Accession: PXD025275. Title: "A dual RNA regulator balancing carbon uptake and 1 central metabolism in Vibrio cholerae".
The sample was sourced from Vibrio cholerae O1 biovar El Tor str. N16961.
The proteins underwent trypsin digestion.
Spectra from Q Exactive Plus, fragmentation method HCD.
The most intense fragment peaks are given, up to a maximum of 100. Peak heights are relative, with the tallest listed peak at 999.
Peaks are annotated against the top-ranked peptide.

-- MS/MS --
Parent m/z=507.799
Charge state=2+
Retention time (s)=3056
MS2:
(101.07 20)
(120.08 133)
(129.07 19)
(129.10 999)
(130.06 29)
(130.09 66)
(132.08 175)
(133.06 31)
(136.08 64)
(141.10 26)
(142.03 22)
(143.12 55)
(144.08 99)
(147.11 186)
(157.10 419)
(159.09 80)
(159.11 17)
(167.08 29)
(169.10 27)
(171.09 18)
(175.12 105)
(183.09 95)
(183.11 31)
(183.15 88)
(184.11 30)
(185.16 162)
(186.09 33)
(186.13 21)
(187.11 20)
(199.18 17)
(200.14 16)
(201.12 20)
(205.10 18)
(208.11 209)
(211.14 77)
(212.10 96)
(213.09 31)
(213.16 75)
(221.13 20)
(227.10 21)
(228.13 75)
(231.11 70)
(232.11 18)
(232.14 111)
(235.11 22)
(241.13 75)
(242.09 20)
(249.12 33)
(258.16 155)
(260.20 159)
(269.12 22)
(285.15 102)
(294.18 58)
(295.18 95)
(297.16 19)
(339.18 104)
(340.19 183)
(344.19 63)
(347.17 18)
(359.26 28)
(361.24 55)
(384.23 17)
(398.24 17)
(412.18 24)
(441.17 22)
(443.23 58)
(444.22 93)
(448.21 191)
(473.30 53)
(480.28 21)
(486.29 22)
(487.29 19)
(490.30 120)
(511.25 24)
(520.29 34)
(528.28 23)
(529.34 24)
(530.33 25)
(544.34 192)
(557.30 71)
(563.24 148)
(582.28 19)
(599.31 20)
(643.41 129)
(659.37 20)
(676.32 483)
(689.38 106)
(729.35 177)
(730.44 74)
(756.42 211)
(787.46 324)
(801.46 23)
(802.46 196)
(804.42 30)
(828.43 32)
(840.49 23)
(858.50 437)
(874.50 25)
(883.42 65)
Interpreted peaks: 129.10 -> a2, 130.09 -> y1-17, 147.11 -> y1, 157.10 -> b2, 200.14 -> a3, 228.13 -> b3, 260.20 -> y2, 285.15 -> b4, 359.26 -> y3, 398.24 -> int. ANVL, 473.30 -> y4, 544.34 -> y5, 643.41 -> y6, 730.44 -> y7, 787.46 -> y8, 840.49 -> y9-18, 858.50 -> y9
Peptide candidates:
* GVAGSVANVLK, 99%
Chemical formula: C44H79N13O14
Share of listed intensity explained: 38%
Backbone bonds with an ion: 9 of 10
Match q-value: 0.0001
Protein match: Small-conductance mechanosensitive channel (VC_0480, Q9KUN5)
Position in protein: 53-63
Species: Vibrio cholerae
Residues whose order the peaks leave open: G1-V2